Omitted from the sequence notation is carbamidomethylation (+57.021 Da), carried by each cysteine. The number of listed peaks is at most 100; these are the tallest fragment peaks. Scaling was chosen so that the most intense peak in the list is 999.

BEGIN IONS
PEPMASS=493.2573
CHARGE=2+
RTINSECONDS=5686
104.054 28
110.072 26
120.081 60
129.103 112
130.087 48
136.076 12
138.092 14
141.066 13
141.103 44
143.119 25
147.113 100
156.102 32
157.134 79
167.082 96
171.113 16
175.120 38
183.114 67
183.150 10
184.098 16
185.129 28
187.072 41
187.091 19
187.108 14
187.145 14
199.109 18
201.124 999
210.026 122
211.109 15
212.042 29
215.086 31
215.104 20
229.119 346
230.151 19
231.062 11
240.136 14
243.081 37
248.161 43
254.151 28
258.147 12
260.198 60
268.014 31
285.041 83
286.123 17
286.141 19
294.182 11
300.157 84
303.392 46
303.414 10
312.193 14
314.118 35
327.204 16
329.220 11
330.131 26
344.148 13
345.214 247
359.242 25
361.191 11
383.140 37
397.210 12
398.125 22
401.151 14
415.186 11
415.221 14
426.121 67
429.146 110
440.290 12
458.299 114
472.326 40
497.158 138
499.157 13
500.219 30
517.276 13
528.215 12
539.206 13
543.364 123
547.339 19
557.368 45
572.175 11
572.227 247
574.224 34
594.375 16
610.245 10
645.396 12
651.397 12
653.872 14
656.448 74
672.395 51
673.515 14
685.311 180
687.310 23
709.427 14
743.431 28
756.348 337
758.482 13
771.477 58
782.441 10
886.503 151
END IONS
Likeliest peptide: [Gln->pyro-Glu]-QMADVLPTK
Reliability: 99%
Mods: cyclisation to pyroglutamate on the N-terminus
Calculated mass: 984.4950 Da
Share of listed intensity explained: 20%
Cleavages seen: 7 of 8
Source protein: Sulfide:quinone oxidoreductase, mitochondrial (Sqor, Q9VZF6)
Taxon: Drosophila melanogaster
Neutral mass: 984.500 Da
Order taken from the database: Q1-M2
Peaks accounted for:
m/z 147.113: y1
m/z 248.161: y2
m/z 345.214: y3
m/z 458.299: y4
m/z 557.368: y5
m/z 672.395: y6
m/z 743.431: y7
m/z 243.081: b2
m/z 314.118: b3
m/z 429.146: b4
m/z 528.215: b5
m/z 129.103: y1-H2O
m/z 130.087: y1-NH3
m/z 230.151: y2-H2O
m/z 327.204: y3-H2O
m/z 440.290: y4-H2O
m/z 215.086: a2
m/z 286.123: a3
m/z 401.151: a4
m/z 500.219: a5
m/z 104.054: immonium M

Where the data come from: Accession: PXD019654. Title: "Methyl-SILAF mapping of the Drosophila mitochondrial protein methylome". Organism: Drosophila melanogaster. Proteolysis: trypsin. Tandem mass spectra were obtained by HCD.